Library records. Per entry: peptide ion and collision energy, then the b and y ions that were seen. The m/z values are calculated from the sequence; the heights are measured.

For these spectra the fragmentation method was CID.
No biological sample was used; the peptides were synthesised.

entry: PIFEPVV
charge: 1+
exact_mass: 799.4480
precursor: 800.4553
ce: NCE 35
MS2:
314.207 21 y3, 358.213 11 b3, 443.250 6 y4, 487.255 100 b4, 584.308 13 b5,
590.318 9 y5, 683.376 52 b6

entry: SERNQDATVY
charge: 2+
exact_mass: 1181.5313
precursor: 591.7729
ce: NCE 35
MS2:
182.081 55 y1, 308.146 10 b5(2+), 401.178 3 b7(2+), 451.702 7 b8(2+), 453.234 48 y4,
483.736 69 y8(2+), 487.226 69 b4, 501.236 100 b9(2+), 548.257 3 y9(2+), 568.261 90 y5,
696.320 28 y6, 730.311 21 b6, 810.363 14 y7, 966.464 3 y8, 1001.465 38 b9

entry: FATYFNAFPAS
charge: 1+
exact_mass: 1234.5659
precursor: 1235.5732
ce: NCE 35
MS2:
421.208 1 y4, 606.288 2 y6, 630.292 2 b5, 744.335 6 b6, 753.357 6 y7,
815.372 17 b7, 916.420 5 y8, 962.441 100 b8, 1017.468 2 y9, 1059.493 2 b9,
1130.531 24 b10

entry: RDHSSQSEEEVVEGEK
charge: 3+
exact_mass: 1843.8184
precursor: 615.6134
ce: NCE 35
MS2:
205.101 4 b3(2+), 248.617 7 b4(2+), 272.135 13 b2, 276.155 4 y2, 281.148 2 y5(2+),
292.133 10 b5(2+), 333.177 46 y3, 356.162 41 b6(2+), 399.678 33 b7(2+), 409.194 32 b3,
459.724 3 y8(2+), 462.219 49 y4, 464.199 59 b8(2+), 496.226 19 b4, 524.246 3 y9(2+),
528.721 80 b9(2+), 561.288 100 y5, 567.762 8 y10(2+), 583.258 37 b5, 593.242 77 b10(2+),
631.791 4 y11(2+), 642.776 72 b11(2+), 660.356 77 y6, 675.307 6 y12(2+), 692.310 44 b12(2+),
711.317 45 b6, 718.823 4 y13(2+), 756.832 58 b13(2+), 785.342 13 b14(2+), 787.352 11 y14(2+),
789.399 91 y7, 798.349 13 b7, 844.866 1 y15(2+), 849.864 51 b15(2+), 918.441 94 y8,
927.391 18 b8, 1047.484 27 y9, 1056.434 5 b9, 1134.516 44 y10, 1185.477 4 b10,
1262.575 3 y11, 1284.545 3 b11, 1349.607 2 y12

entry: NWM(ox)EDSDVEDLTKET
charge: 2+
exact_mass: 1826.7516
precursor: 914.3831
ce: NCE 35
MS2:
301.130 5 b2, 377.203 11 y3, 418.206 5 y7(2+), 448.165 5 b3, 478.251 14 y4,
577.208 6 b4, 591.335 7 y5, 626.283 2 y11(2+), 690.804 2 y12(2+), 692.234 8 b5,
706.362 21 y6, 764.322 7 y13(2+), 779.266 7 b6, 790.333 8 b13(2+), 835.404 19 y7,
854.854 100 b14(2+), 857.362 15 y14(2+), 894.293 8 b7, 934.473 6 y8, 993.362 13 b8,
1049.500 6 y9, 1122.404 13 b9, 1136.532 13 y10, 1237.431 9 b10, 1251.559 12 y11,
1350.515 12 b11, 1380.601 12 y12, 1451.563 15 b12, 1527.637 15 y13, 1579.658 6 b13

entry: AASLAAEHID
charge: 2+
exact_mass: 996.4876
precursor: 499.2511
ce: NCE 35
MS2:
143.081 2 b2, 230.114 12 b3, 247.129 15 y2, 328.156 4 y6(2+), 343.198 27 b4,
376.190 20 b8(2+), 384.188 36 y3, 384.698 9 y7(2+), 414.235 57 b5, 428.214 75 y8(2+),
432.732 56 b9(2+), 463.733 8 y9(2+), 485.272 49 b6, 513.230 34 y4, 584.267 100 y5,
614.314 18 b7, 655.305 100 y6, 751.373 61 b8, 768.389 35 y7, 855.421 47 y8,
864.457 37 b9

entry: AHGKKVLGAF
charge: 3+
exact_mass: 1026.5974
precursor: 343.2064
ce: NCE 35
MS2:
166.086 37 y1, 209.103 15 b2, 237.123 2 y2, 266.125 1 b3, 294.145 2 y3,
311.195 2 b6(2+), 367.737 6 b7(2+), 396.248 10 b8(2+), 410.258 11 y8(2+), 431.767 100 b9(2+),
478.787 6 y9(2+)

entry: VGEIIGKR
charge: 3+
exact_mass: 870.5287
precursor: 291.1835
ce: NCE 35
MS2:
157.097 2 b2, 349.216 3 b7(2+), 358.227 7 y6(2+), 360.235 2 y3, 386.737 100 y7(2+)

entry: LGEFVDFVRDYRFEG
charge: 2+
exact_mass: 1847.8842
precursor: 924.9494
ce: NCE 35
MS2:
508.251 2 y4, 594.793 51 y9(2+), 652.307 4 y10(2+), 661.319 3 b6, 671.315 100 y5,
749.378 15 b12(2+), 775.375 23 y12(2+), 786.342 6 y6, 808.388 2 b7, 822.912 3 b13(2+),
839.897 4 y13(2+), 868.407 3 y14(2+), 887.433 29 b14(2+), 907.456 11 b8, 1063.557 4 b9,
1178.584 85 b10, 1188.580 8 y9, 1341.647 1 b11